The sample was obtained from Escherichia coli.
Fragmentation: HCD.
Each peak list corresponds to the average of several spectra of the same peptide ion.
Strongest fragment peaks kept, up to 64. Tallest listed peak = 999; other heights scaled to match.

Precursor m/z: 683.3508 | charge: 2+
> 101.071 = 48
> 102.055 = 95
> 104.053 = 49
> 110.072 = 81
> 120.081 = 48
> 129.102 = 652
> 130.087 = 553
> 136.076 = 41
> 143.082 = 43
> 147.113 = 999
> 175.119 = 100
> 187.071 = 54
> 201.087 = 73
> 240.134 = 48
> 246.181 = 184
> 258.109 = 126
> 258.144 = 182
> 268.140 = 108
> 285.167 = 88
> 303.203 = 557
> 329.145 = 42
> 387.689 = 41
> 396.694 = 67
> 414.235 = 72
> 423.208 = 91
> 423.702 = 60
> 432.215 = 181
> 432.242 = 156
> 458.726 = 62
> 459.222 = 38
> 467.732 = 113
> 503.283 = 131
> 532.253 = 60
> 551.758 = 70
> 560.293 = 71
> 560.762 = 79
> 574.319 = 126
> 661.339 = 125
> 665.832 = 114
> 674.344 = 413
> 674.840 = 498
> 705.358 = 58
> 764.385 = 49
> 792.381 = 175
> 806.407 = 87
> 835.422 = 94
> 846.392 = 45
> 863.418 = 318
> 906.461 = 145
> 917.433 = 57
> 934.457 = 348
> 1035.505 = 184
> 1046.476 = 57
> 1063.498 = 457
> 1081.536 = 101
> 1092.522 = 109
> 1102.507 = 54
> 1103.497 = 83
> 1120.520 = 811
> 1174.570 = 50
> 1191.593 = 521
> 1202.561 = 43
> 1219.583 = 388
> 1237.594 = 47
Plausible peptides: {"QRFQTMAAEGVK": "98%"}
Elemental formula: C58H96N18O18S
Monoisotopic mass: 1364.6871 Da
Share of listed intensity explained: 94%
Backbone bonds with an ion: 9 of 11
Assigned peaks:
147.11 y1
246.18 y2
303.20 y3
503.28 y5
574.32 y6
705.36 y7
806.41 y8
1081.54 y10
285.17 b2
560.29 b4
661.34 b5
792.38 b6
396.69 b6^2
863.42 b7
432.22 b7^2
934.46 b8
467.73 b8^2
1063.50 b9
532.25 b9^2
1120.52 b10
560.76 b10^2
1219.58 b11
129.10 y1-H2O
130.09 y1-NH3
414.24 y4-H2O
268.14 b2-NH3
387.69 b6-H2O^2
846.39 b7-NH3
423.21 b7-H2O^2
423.70 b7-NH3^2
917.43 b8-NH3
458.73 b8-H2O^2
459.22 b8-NH3^2
1046.48 b9-NH3
1102.51 b10-H2O
1103.50 b10-NH3
551.76 b10-H2O^2
1202.56 b11-NH3
101.07 a1
764.39 a6
835.42 a7
906.46 a8
1035.51 a9
1092.52 a10
1191.59 a11
674.34 parent-H2O^2
674.84 parent-NH3^2
143.08 int(AA)
187.07 int(EG)
201.09 int(AE)
258.11 int(AEG)
329.15 int(AAEG)
432.24 int(RFQ)
102.06 imm. E
104.05 imm. M
120.08 imm. F